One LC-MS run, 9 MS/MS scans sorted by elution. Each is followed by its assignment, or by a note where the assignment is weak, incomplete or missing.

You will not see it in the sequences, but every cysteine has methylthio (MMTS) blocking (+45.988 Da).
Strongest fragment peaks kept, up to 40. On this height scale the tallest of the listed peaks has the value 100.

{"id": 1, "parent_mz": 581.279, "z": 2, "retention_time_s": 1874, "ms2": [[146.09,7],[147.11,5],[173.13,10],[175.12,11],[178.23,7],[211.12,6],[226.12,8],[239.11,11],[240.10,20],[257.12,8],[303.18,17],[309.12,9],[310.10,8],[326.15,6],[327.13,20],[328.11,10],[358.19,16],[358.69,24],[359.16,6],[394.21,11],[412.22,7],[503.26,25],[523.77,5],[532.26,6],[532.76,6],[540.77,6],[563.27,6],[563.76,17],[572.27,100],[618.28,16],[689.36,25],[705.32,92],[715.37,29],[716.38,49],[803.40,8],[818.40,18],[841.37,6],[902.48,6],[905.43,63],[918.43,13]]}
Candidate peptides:
#1 DKDNPPNSFK [near certain, 99%]
Intensity explained: 26%; From protein: Ankyrin repeat domain-containing protein 11 (Ankrd11, E9Q4F7); Position in protein: 1496-1505; Organism: Mus musculus; Observed mass: 1160.543 Da; Residues whose order the peaks leave open: P5-F9
Identified fragments: 147.11 y1, 226.12 b2-H2O, 327.13 int. DNP, 359.16 b3, 523.77 y9^2, 572.27 precursor-H2O^2, 689.36 y6, 803.40 y7, 918.43 y8

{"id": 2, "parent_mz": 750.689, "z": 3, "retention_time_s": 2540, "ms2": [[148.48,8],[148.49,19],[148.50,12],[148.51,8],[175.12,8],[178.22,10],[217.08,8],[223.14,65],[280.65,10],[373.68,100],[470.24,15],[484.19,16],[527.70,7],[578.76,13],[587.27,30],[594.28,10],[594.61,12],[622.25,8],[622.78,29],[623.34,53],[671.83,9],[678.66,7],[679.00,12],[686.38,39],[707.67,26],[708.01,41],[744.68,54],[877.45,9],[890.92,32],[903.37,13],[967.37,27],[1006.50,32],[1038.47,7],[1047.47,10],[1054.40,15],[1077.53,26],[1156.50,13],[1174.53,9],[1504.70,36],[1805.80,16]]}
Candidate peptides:
#1 ESPRPPAAAEAPAGSDGEDGGRR [very likely, 90%]
Intensity explained: 68%; From protein: La-related protein 1 (Larp1, Q6ZQ58); Position in protein: 67-89; Organism: Mus musculus; Observed mass: 2249.045 Da; Residues whose order the peaks leave open: P3-R4, P5-A9, P12-D16, G17-E18, G20-R22
Identified fragments: 175.12 y1, 217.08 b2, 223.14 y4^2, 280.65 y5^2, 373.68 y7^2, 470.24 b4, 578.76 y12-NH3^2, 587.27 y12^2, 622.78 y13^2, 678.66 y21^3, 679.00 y21^3 13C, 707.67 y22^3, 708.01 y22^3 13C, 744.68 precursor-H2O^3, 877.45 b9, 890.92 y19^2, 1006.50 b10, 1038.47 b22^2, 1077.53 b11, 1156.50 y12-NH3, 1504.70 b16, 1805.80 b19

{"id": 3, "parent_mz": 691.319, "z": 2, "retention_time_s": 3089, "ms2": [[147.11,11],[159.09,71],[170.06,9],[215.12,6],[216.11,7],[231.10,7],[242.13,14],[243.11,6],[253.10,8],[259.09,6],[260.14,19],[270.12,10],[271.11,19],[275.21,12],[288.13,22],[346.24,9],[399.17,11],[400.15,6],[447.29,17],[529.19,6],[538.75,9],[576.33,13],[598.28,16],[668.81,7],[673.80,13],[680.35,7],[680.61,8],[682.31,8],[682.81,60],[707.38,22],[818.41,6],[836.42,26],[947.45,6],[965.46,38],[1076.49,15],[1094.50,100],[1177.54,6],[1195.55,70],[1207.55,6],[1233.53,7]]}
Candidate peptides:
#1 WTEEEMETAKK [near certain, 99%]
Intensity explained: 82%; From protein: Nuclear receptor corepressor 2 (Ncor2, Q9WU42); Position in protein: 611-621; Organism: Mus musculus; Observed mass: 1380.623 Da; Residues whose order the peaks leave open: none
Identified fragments: 147.11 y1, 159.09 W immonium, 231.10 int. TE, 259.09 int. EE, 260.14 a2, 270.12 b2-H2O, 275.21 y2, 288.13 b2, 346.24 y3, 399.17 b3-H2O, 447.29 y4, 538.75 y9-H2O^2, 576.33 y5, 598.28 y10^2, 682.31 precursor-H2O^2, 682.81 precursor-NH3^2, 707.38 y6, 818.41 y7-H2O, 836.42 y7, 947.45 y8-H2O, 965.46 y8, 1076.49 y9-H2O, 1094.50 y9, 1177.54 y10-H2O, 1195.55 y10

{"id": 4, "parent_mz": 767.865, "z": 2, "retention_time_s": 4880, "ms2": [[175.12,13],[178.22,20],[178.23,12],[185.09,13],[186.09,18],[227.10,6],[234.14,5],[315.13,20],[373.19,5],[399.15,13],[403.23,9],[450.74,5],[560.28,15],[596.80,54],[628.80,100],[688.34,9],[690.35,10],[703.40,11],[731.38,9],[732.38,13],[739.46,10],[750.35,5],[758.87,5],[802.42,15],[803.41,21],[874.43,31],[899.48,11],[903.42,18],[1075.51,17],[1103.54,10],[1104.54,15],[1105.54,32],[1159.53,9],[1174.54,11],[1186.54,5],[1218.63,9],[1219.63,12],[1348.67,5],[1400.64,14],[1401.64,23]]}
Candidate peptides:
#1 SPFQSNPSPEMVSK [very likely, 90%]
Intensity explained: 13%; From protein: AT-rich interactive domain-containing protein 4B (Arid4b, A2CG63); Position in protein: 668-681; Organism: Mus musculus; Observed mass: 1533.715 Da; Residues whose order the peaks leave open: S1-P2, F3-Q4, S5-N6, P7-S8, P9-V12, S13-K14
Identified fragments: 185.09 b2, 234.14 y2, 690.35 y6, 874.43 y8, 1075.51 y10, 1186.54 y11-NH3

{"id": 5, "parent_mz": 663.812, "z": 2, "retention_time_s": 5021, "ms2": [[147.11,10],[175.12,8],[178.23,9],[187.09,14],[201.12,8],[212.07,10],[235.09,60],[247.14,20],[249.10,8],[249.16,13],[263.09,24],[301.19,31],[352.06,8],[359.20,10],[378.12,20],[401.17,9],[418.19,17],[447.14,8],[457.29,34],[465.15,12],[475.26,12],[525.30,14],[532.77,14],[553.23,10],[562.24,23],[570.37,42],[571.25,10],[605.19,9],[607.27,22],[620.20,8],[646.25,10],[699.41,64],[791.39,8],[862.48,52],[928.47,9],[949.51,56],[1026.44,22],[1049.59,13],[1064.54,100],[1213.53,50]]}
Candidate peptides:
#1 LCDSYEIRPGK [near certain, 99%]
Intensity explained: 73%; From protein: Heterogeneous nuclear ribonucleoprotein Q (Hnrnpr, Q8VHM5); Position in protein: 225-235; Organism: Mus musculus; Observed mass: 1325.609 Da; Residues whose order the peaks leave open: P9-G10
Identified fragments: 147.11 y1, 235.09 a2, 263.09 b2, 301.19 y3, 352.06 int. CDS, 378.12 b3, 447.14 b4-H2O, 457.29 y4, 465.15 b4, 475.26 y8^2, 532.77 y9^2, 570.37 y5, 607.27 y10^2, 699.41 y6, 862.48 y7, 949.51 y8, 1026.44 b8, 1064.54 y9, 1213.53 y10

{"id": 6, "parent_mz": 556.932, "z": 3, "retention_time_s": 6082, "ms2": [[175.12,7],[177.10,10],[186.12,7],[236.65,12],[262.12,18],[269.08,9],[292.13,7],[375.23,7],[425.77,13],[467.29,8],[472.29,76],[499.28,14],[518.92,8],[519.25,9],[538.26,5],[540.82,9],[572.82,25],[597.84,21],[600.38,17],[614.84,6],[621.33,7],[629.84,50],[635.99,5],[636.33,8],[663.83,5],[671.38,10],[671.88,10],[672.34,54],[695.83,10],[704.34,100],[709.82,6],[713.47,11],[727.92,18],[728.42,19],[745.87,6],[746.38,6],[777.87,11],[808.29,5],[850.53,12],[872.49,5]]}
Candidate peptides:
#1 GGFCNFM[+15.9949]HLKPISR [near certain, 99%]
Intensity explained: 79%; From protein: Splicing factor U2AF 35 kDa subunit (U2af1, Q9D883); Position in protein: 166-179; Organism: Mus musculus; Observed mass: 1667.774 Da; Residues whose order the peaks leave open: I12-S13
Identified fragments: 175.12 y1, 236.65 y4^2, 262.12 b3, 375.23 y3, 425.77 y7^2, 467.29 y8-CH4SO^2, 472.29 y4, 499.28 y8^2, 518.92 y12^3, 519.25 y12^3 13C, 540.82 y9-CH4SO^2, 572.82 y9^2, 597.84 y10-CH4SO^2, 600.38 y5, 621.33 y10-NH3^2, 629.84 y10^2, 672.34 y11-CH4SO^2, 695.83 y11-NH3^2, 704.34 y11^2, 713.47 y6, 745.87 y12-CH4SO^2, 746.38 y12-CH4SO^2 13C, 777.87 y12^2, 850.53 y7

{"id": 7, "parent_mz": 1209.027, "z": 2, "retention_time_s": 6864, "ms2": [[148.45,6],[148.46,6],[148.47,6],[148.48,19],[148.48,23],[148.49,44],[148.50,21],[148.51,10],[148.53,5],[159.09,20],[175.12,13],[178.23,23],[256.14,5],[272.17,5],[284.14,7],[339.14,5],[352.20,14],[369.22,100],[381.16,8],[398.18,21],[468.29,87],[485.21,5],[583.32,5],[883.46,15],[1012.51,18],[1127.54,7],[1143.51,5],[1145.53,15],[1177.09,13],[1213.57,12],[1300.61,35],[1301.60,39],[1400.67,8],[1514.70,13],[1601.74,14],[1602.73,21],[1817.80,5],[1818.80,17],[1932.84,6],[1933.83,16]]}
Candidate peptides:
#1 NPWSDSESDVSSNESNVDVPPR [near certain, 99%]
Intensity explained: 60%; From protein: DNA topoisomerase 2-alpha (Top2a, Q01320); Position in protein: 1288-1309; Organism: Mus musculus; Observed mass: 2416.039 Da; Residues whose order the peaks leave open: N1-W3, S6-E7, D9-V10, S12-N13, S15-V17
Identified fragments: 159.09 W immonium, 175.12 y1, 256.14 int. PW-CO, 272.17 y2, 284.14 int. PW, 352.20 y3-NH3, 369.22 y3, 381.16 b3-NH3, 398.18 b3, 468.29 y4, 485.21 b4, 583.32 y5, 883.46 y8, 1012.51 y9, 1213.57 y11, 1300.61 y12, 1514.70 y14, 1601.74 y15, 1602.73 y15 13C, 1817.80 y17, 1932.84 y18

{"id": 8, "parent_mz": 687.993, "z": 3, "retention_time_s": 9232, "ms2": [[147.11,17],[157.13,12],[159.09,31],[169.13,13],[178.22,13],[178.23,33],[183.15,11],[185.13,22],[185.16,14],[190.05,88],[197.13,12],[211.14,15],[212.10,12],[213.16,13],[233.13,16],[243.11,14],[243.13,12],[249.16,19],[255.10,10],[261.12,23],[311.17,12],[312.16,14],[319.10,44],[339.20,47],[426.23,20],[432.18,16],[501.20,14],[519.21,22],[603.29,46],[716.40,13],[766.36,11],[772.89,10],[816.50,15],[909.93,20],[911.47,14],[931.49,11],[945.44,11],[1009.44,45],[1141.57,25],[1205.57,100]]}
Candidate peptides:
#1 [+42.0106]-M[+15.9949]ELSPLQPVNENMLM[+15.9949]NK [toss-up, 60%]
#2 [+42.0106]-M[+15.9949]ELSPLQPVNENM[+15.9949]LMNK [toss-up, 40%]
The site of the modification is ambiguous.
From protein: DNA topoisomerase 2-alpha (Top2a, Q01320); Position in protein: 1-17; Organism: Mus musculus; Observed mass: 2060.957 Da
Identified fragments for the first candidate: 147.11 y1, 169.13 int. PV-CO, 183.15 int. PL-CO, 190.05 b1, 197.13 int. PV, 211.14 int. PL, 243.13 int. EL, 255.10 b2-CH4SO, 311.17 int. PVN, 319.10 b2, 339.20 int. PLQ, 426.23 int. SPLQ, 432.18 b3, 501.20 b4-H2O, 519.21 b4, 603.29 y10^2, 766.36 y6, 1009.44 y8, 1141.57 y10-CH4SO, 1205.57 y10

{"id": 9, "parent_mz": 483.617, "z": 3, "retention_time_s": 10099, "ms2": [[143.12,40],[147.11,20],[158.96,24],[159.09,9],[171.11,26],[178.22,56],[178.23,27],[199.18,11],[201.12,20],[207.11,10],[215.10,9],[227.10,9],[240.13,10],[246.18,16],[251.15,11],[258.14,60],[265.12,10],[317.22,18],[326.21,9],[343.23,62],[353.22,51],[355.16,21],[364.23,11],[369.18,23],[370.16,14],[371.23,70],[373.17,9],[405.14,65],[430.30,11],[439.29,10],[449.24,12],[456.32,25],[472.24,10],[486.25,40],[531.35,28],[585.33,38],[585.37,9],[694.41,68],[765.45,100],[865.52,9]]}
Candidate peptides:
#1 VDISAVVAYTIAVK [near certain, 99%]
Intensity explained: 46%; Observed mass: 1447.829 Da; Residues whose order the peaks leave open: V1-D2, I3-A5
Identified fragments: 147.11 y1, 215.10 b2, 240.13 int. SAV-H2O, 246.18 y2, 258.14 int. SAV, 317.22 y3, 371.23 int. ISAV, 430.30 y4, 449.24 int. AYTI, 486.25 b5, 531.35 y5, 585.33 b6, 694.41 y6, 765.45 y7

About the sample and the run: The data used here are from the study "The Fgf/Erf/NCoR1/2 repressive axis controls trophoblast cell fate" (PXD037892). The sample was obtained from Mus musculus. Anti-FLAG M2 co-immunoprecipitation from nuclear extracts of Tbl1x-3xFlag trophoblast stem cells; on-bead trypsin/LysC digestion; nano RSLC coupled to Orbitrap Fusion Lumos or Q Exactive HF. Sample details: strain: TSGFP trophoblast stem cell line; material: trophoblast stem cells; genotype: Tbl1x-3xFlag overexpression; treatment: PD0325901; dose: 3 µM; extract: anti-FLAG co-immunoprecipitation of nuclear extract, on-bead digest; method: Orbitrap Fusion Lumos. The protease here was trypsin. MS/MS fragmentation: HCD.